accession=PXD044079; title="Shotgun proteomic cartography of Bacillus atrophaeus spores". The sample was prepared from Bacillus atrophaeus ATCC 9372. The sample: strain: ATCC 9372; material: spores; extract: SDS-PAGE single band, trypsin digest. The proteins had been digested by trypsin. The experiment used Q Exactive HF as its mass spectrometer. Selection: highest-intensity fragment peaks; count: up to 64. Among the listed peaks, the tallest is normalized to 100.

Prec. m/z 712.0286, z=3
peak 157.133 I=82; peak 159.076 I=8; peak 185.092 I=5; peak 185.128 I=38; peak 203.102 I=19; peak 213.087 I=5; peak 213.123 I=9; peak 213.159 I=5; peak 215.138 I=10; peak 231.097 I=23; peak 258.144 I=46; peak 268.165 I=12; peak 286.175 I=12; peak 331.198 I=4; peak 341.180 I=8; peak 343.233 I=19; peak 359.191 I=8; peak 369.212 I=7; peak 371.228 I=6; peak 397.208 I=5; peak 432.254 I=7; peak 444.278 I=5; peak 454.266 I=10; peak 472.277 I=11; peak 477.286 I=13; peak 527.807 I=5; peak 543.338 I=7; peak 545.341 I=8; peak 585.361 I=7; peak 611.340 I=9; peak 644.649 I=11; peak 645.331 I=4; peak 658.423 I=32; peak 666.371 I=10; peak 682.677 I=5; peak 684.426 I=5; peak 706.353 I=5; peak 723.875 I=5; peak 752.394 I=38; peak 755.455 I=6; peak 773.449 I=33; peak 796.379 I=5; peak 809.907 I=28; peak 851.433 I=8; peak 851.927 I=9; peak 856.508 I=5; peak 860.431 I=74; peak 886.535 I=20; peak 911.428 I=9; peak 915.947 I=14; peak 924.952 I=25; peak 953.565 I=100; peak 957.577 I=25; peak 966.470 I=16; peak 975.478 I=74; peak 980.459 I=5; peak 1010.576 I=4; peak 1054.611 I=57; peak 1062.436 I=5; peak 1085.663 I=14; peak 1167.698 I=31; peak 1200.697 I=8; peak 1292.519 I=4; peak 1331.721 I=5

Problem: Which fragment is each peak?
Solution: 432.25 -> y3, 545.34 -> y4, 658.42 -> y5, 773.45 -> y6, 886.54 -> y7, 957.58 -> y8, 1085.66 -> y9, 543.34 -> y9++, 1200.70 -> y10, 1331.72 -> y11, 666.37 -> y11++, 723.88 -> y12++, 752.39 -> y13++, 809.91 -> y14++, 860.43 -> y15++, 924.95 -> y16++, 975.48 -> y17++, 185.13 -> b2, 286.18 -> b3, 258.14 -> y2-H2O, 851.43 -> y15-H2O++, 915.95 -> y16-H2O++, 966.47 -> y17-H2O++, 268.17 -> b3-H2O, 397.21 -> b4-H2O, 157.13 -> a2, 706.35 -> precursor-NH3+++, 203.10 -> internal TE-CO, 213.09 -> internal TE-H2O, 215.14 -> internal LT, 231.10 -> internal TE, 851.93 -> y15-H2O++ M+1

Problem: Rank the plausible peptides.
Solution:
  ALTETDGDMDKAIDLLREK (prob. 99%)
Probable second peptide in the scan: TGVITPTAVLEPVK, 2+, precursor 712.92. Ions: 159.08 -> b2, 343.23 -> y3, 371.23 -> b4, 472.28 -> b5, 585.36 -> y5, 684.43 -> y6, 856.51 -> y8, 953.57 -> b10, 1054.61 -> y10, 1167.70 -> y11